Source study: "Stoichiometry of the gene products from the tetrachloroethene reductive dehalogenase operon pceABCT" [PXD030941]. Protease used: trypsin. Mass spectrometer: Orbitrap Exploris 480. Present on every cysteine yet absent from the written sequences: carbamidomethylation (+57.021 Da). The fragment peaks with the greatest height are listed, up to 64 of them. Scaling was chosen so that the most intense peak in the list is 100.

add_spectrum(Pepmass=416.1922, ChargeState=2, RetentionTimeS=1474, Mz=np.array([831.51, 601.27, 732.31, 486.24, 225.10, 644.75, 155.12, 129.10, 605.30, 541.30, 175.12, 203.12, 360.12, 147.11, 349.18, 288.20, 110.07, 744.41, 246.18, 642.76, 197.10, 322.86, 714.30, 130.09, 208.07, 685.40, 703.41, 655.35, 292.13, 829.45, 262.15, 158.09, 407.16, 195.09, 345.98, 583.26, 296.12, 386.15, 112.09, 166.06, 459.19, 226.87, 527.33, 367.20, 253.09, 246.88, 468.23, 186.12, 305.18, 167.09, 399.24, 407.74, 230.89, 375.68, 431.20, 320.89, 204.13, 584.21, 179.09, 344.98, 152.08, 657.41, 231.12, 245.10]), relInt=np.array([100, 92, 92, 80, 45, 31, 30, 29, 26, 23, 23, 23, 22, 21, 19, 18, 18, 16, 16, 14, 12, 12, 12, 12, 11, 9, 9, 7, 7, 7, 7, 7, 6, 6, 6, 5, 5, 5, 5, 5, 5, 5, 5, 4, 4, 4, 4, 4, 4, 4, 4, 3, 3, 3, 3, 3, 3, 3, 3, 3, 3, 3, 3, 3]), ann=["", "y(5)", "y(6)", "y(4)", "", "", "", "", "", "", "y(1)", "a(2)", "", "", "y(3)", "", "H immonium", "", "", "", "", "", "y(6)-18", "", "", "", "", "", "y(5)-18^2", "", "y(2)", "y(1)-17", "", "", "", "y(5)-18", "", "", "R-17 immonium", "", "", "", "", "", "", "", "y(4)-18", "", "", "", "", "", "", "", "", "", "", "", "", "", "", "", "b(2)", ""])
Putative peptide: VMDHSSR, 99%
Modified residues: none
Elemental formula: C32H54N12O12S
Calculated mass: 830.3705 Da
Precursor mass error: -0.8 ppm
Intensity explained: 40%
Bonds covered: 6 of 6
Observed mass: 830.370 Da
Cleavage: one end was not made by the enzyme